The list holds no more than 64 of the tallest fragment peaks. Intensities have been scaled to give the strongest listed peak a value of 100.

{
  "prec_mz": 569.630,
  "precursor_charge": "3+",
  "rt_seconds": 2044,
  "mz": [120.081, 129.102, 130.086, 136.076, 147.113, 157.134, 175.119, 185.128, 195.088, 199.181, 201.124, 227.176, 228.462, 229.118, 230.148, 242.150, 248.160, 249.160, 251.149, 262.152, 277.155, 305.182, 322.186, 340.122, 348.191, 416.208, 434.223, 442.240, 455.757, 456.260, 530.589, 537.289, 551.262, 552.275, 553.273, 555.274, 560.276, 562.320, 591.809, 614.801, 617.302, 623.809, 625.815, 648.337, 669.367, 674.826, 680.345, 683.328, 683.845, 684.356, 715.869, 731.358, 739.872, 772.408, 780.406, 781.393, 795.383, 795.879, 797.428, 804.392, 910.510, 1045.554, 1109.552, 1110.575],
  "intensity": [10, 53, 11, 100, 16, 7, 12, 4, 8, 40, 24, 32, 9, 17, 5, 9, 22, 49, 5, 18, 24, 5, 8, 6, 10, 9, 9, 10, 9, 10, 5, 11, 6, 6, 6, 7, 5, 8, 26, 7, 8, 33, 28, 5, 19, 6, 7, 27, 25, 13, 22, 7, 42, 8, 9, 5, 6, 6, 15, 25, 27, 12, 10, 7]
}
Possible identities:
* YLAIHGM(+15.99)ETLKGETK [confident, 99%]
PTMs: oxidation on M7
Matched intensity: 44%
Backbone bonds with an ion: 9 of 14
Protein's organism: Homo sapiens
Measured neutral mass: 1705.868 Da
Stretches of unproven order: G6-L10, G12-E13
What each peak is: 129.10 -> y1-H2O | 130.09 -> y1-NH3 | 136.08 -> imm(Y) | 147.11 -> y1 | 230.15 -> y2-H2O | 248.16 -> y2 | 249.16 -> a2 | 277.16 -> b2 | 322.19 -> AIH internal | 348.19 -> b3 | 434.22 -> y4 | 555.27 -> y10(2+) | 562.32 -> y5 | 591.81 -> y11-CH4SO(2+) | 614.80 -> y11-H2O(2+) | 623.81 -> y11(2+) | 680.35 -> y12(2+) | 715.87 -> y13(2+) | 772.41 -> y14(2+) | 1045.55 -> y10-CH4SO | 1109.55 -> y10

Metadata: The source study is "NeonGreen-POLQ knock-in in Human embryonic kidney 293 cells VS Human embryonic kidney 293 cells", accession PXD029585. The material is from Homo sapiens. Proteolysis: trypsin. These are HCD spectra acquired on Orbitrap Exploris 480.